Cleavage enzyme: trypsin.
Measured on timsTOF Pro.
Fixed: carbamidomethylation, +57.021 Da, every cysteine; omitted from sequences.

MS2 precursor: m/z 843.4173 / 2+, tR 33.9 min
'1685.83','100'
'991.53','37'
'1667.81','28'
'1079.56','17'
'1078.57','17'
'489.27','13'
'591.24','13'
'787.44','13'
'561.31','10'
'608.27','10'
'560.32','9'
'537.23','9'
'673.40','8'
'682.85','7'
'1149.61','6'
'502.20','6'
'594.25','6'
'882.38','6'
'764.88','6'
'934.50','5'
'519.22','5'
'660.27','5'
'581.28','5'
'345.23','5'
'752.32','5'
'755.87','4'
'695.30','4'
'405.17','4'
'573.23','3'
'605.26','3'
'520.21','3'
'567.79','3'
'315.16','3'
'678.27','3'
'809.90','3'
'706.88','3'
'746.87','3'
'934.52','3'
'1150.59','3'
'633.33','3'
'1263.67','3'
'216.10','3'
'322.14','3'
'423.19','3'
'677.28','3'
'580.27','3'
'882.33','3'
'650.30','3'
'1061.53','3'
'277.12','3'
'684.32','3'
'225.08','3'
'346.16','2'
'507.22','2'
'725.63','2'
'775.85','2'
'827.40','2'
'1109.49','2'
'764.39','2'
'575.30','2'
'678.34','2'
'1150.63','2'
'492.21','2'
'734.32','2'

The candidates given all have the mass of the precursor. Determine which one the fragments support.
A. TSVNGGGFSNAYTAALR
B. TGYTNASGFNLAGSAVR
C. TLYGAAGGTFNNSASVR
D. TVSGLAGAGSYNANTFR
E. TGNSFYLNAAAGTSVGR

The answer is B, TGYTNASGFNLAGSAVR.

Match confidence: 99%
Peak identities: 345.23 is y3 | 489.27 is y5 | 560.32 is y6 | 673.40 is y7 | 787.44 is y8 | 934.50 is y9 | 991.53 is y10 | 1078.57 is y11 | 1149.61 is y12 | 575.30 is y12++ | 1263.67 is y13 | 682.85 is y14++ | 764.39 is y15++ | 322.14 is b3 | 423.19 is b4 | 537.23 is b5 | 608.27 is b6 | 695.30 is b7 | 752.32 is b8 | 1061.53 is y11-NH3 | 755.87 is y15-NH3++ | 405.17 is b4-H2O | 519.22 is b5-H2O | 520.21 is b5-NH3 | 591.24 is b6-NH3 | 677.28 is b7-H2O | 678.27 is b7-NH3 | 734.32 is b8-H2O | 1109.49 is b11-NH3 | 580.27 is a6 | 1685.83 is precursor | 216.10 is internal TN | 315.16 is internal GSAV